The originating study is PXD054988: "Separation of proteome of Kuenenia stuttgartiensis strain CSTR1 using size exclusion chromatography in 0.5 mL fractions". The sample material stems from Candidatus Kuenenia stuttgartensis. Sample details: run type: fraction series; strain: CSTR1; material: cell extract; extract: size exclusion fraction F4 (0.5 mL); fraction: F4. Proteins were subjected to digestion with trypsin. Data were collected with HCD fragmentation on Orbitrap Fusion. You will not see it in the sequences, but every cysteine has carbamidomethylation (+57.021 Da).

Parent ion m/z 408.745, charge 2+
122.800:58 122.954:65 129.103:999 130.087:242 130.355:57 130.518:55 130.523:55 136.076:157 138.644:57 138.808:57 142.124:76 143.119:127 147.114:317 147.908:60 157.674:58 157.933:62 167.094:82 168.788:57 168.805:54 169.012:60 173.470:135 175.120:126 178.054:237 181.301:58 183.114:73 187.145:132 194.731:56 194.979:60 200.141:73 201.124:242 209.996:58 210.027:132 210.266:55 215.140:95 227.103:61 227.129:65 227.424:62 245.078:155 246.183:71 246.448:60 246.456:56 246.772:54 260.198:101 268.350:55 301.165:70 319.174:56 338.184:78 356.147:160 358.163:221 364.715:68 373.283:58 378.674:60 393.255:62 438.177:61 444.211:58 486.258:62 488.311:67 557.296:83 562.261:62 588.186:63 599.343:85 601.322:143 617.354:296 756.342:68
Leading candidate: AKEDLIK [0.99]
Modifications: none
Molecular formula: C36H65N9O12
Bonds covered: 5 of 6
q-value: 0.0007
Order not shown by the fragments: A1-K2
Assignments: y1-H2O = 129.103 | y1-NH3 = 130.087 | y1 = 147.114 | b2-NH3 = 183.114 | b2 = 200.141 | y2 = 260.198 | EDL internal = 358.163 | y6-NH3++ = 364.715 | y3 = 373.283 | b4 = 444.211 | KEDL internal = 486.258 | y4 = 488.311 | b5 = 557.296 | y5-H2O = 599.343 | y5 = 617.354